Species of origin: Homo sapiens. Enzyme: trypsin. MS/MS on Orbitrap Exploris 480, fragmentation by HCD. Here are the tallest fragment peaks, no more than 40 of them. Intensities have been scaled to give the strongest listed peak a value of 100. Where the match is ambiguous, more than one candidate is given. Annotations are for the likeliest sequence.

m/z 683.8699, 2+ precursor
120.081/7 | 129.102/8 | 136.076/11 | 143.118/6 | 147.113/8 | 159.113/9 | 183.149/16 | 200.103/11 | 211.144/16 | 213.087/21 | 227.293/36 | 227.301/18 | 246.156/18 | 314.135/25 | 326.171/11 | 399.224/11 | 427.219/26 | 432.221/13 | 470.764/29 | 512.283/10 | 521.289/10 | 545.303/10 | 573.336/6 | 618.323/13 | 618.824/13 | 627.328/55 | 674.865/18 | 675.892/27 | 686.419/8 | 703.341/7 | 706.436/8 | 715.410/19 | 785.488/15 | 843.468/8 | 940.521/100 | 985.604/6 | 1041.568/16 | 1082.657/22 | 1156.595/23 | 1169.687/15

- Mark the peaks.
  * 183.149 = a2+
* 211.144 = b2+
* 213.087 = PD internal
* 246.156 = y2+
* 314.135 = PDT internal
* 326.171 = b3+
* 399.224 = a4+
* 427.219 = b4+
* 432.221 = y4+
* 470.764 = y9++
* 512.283 = y10-H2O++
* 521.289 = y10++
* 545.303 = y5+
* 618.323 = y12-H2O++
* 618.824 = y12-H2O++ 13C
* 627.328 = y12++
* 674.865 = prec-H2O++
* 715.410 = y7+
* 843.468 = y8+
* 940.521 = y9+
* 1041.568 = y10+
* 1156.595 = y11+

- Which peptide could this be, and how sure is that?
  1. LPDTPQGLLGEAR [99%]

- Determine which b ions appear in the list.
  b2, b3 and b4.